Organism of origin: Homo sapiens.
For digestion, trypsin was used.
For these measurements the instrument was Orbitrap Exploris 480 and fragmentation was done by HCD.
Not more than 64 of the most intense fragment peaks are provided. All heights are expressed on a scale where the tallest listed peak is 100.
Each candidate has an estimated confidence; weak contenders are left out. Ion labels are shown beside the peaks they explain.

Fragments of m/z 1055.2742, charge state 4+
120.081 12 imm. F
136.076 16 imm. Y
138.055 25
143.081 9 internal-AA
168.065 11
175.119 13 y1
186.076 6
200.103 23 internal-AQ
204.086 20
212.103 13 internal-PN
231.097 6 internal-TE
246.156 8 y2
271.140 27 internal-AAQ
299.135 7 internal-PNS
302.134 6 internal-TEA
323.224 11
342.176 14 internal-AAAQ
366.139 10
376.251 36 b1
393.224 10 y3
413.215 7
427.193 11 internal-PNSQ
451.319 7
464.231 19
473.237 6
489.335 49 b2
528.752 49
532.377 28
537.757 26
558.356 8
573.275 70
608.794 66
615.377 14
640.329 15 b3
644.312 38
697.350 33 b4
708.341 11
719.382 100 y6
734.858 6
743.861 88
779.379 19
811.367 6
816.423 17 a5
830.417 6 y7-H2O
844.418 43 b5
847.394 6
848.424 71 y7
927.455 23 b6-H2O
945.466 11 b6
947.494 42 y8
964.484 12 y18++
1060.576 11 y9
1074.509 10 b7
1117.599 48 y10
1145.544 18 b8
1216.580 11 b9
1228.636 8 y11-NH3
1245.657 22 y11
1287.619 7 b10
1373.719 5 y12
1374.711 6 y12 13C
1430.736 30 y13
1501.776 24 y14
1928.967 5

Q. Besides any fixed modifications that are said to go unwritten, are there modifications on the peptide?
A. Yes, it has a TMTpro tag on the N-terminus and trioxidation on C3.

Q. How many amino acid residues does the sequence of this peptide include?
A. Residue count: 38.

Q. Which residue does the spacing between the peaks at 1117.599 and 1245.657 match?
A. The gap comes to 128.058. The residue that fits is glutamine (Q), residue mass 128.059.

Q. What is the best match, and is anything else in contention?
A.
* (tmtpro)-ALC(triox)GFTEAAAQAAYLVGVSDPNSQAGQQGLVEPTQFAR (prob. 90%)